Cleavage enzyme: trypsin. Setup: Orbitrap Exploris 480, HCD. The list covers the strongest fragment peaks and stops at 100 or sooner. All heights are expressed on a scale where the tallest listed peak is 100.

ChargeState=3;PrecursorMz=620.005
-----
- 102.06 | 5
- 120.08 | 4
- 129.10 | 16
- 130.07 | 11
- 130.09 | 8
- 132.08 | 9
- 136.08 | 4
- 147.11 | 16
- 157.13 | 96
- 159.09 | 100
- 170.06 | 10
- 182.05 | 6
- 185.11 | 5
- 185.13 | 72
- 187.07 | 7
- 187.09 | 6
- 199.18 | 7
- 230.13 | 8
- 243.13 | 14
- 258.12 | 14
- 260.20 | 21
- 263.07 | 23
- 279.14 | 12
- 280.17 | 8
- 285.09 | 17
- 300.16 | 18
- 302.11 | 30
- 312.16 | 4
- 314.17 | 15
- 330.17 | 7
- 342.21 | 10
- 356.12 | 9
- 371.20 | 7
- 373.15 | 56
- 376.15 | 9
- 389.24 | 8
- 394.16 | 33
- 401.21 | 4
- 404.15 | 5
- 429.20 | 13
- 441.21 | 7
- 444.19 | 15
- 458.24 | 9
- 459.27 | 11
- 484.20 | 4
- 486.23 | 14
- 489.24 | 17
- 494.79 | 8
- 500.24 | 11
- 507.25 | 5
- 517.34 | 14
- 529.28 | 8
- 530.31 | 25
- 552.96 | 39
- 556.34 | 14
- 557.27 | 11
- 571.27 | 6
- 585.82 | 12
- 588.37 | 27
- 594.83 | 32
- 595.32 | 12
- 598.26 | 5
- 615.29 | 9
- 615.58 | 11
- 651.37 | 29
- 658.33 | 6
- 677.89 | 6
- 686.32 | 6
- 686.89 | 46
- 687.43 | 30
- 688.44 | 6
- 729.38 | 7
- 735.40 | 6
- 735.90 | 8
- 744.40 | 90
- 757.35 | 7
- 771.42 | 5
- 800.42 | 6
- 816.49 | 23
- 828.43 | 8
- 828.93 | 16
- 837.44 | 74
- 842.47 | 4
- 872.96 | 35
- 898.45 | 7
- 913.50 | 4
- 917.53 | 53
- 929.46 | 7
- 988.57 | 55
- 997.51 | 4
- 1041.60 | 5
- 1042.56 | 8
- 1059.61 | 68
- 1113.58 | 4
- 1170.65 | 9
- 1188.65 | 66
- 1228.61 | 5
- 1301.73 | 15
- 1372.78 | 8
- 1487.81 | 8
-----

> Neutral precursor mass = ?
1856.993 Da; that is (m/z − 1.00728) times 3.

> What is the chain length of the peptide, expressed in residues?
It contains 17 residues.

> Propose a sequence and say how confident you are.
LAWDALEAATEVAKELK
Reliability: 99%

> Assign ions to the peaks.
y1 (147.11); y2 (260.20); y3 (389.24); y4 (517.34); y5 (588.37); y7 (816.49); y8 (917.53); y8^2 (459.27); y9 (988.57); y9^2 (494.79); y10 (1059.61); y10^2 (530.31); y11 (1188.65); y11^2 (594.83); y12 (1301.73); y12^2 (651.37); y13 (1372.78); y13^2 (686.89); y14 (1487.81); y14^2 (744.40); y15^2 (837.44); y16^2 (872.96); b2 (185.13); b4 (486.23); b5 (557.27); y1-18 (129.10); y1-17 (130.09); y10-18 (1041.60); y11-18 (1170.65); y11-18^2 (585.82); y13-18^2 (677.89); y15-18^2 (828.43); y15-17^2 (828.93); a2 (157.13); a4 (458.24); a5 (529.28); DA internal (187.07); AW-28 internal (230.13); LE internal (243.13); AW internal (258.12); DAL internal (300.16); WD internal (302.11); TEV-18 internal (312.16); ALE internal (314.17); TEV internal (330.17); AWD internal (373.15); ATEV internal (401.21); DALE internal (429.20); AWDA internal (444.19); E immonium (102.06); W immonium (159.09)

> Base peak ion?
At m/z 159.09 the ion is W immonium, which denotes the immonium ion of tryptophan.

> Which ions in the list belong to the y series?
y1, y2, y3, y4, y5, y7, y8, y9, y10, y11, y12, y13, y14, y15 and y16.

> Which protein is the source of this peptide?
Fructose-1,6-bisphosphate aldolase/phosphatase (fbp, Q6M0F4, Methanococcus maripaludis), residues 73 to 89.

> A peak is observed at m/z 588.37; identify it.
m/z 588.37 represents y5, namely the last 5 residues (AKELK), charge 1+.